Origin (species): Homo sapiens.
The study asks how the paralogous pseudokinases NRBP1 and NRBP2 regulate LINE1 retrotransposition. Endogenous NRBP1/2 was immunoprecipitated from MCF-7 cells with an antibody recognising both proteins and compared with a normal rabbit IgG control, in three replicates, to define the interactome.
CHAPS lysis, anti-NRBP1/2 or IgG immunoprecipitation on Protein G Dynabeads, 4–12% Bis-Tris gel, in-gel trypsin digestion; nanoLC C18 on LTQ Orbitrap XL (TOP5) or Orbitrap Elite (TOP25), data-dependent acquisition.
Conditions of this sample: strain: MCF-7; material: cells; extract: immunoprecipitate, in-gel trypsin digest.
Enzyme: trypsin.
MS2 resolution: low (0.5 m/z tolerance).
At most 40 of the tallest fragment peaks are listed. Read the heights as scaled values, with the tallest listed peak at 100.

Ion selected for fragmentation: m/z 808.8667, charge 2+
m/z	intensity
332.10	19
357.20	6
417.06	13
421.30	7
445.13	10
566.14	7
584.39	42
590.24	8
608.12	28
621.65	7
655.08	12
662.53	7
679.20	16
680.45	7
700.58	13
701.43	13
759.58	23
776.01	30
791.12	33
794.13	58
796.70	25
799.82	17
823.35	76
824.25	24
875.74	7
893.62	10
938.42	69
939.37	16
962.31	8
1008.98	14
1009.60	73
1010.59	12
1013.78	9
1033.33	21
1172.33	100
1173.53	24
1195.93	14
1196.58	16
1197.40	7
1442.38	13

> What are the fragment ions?
421.30 (y3); 584.39 (y4); 655.08 (y5); 823.35 (y7); 938.42 (y8); 1009.60 (y9); 1172.33 (y10); 332.10 (b3); 445.13 (b4); 608.12 (b5); 679.20 (b6); 794.13 (b7); 962.31 (b9); 1033.33 (b10); 1196.58 (b11); 1442.38 (b13); 566.14 (y4-H2O); 590.24 (b5-H2O); 417.06 (a4); 799.82 (precursor-H2O^2); 824.25 (y7 13C); 939.37 (y8 13C); 1010.59 (y9 13C); 1173.53 (y10 13C); 1197.40 (b11 13C)

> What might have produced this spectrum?
SEDIYADPAAYVM(ox)R
Chance of being right: 99%

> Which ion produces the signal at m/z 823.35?
m/z 823.35 is due to y7, that is, the last 7 residues (PAAYVMR), charge 1+.

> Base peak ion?
The ion y10 accounts for m/z 1172.33: the last 10 residues (YADPAAYVMR), charge 1+.

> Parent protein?
Pleckstrin homology domain-containing family A member 6 (PLEKHA6, Q9Y2H5), residues 488 to 501.